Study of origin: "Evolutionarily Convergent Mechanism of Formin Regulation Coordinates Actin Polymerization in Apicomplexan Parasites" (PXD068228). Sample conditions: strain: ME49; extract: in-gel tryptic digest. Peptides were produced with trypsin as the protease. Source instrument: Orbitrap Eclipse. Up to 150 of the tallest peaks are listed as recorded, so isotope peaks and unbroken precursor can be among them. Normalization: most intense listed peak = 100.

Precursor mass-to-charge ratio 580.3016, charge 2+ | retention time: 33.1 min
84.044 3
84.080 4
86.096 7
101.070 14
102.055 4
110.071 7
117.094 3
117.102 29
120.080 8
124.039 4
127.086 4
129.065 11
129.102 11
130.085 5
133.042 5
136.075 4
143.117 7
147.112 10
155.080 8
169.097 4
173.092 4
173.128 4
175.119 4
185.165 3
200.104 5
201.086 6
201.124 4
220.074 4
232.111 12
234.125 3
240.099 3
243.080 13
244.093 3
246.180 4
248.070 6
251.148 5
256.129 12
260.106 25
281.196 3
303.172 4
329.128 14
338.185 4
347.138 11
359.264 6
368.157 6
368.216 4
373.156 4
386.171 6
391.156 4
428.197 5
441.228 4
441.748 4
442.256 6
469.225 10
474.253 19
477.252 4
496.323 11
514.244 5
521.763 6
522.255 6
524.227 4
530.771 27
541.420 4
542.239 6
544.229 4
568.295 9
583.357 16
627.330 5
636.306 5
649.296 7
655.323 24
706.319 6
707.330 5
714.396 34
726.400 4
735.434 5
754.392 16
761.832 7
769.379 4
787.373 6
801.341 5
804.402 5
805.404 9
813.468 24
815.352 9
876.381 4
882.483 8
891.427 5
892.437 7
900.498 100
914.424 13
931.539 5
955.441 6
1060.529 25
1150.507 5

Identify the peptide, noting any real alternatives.
VC(cam)SVMSHLVK (99%)

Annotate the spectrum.
84.08 is Imm-K-NH3, 86.10 is Imm-L/I, 110.07 is Imm-H, 129.10 is y1-H2O, 130.09 is y1-NH3, 133.04 is Imm-C(cam), 147.11 is y1, 220.07 is internal C(cam)S-CO, 232.11 is a2, 246.18 is y2, 248.07 is internal C(cam)S, 251.15 is internal HL, 260.11 is b2, 329.13 is b3-H2O, 338.19 is internal SHL, 347.14 is b3, 359.26 is y3, 428.20 is b4-H2O, 441.75 is y8-H2O 2+, 469.23 is internal MSHL, 496.32 is y4, 521.76 is y9-H2O 2+, 522.26 is y9-NH3 2+, 530.77 is y9 2+, 583.36 is y5, 714.40 is y6, 801.34 is b7, 813.47 is y7, 882.48 is y8-H2O, 900.50 is y8, 914.42 is b8, 1060.53 is y9

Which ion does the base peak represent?
The ion y8 gives the peak at m/z 900.498; it corresponds to the last 8 residues (SVMSHLVK), charge 1+.

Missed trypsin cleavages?
Count: 0.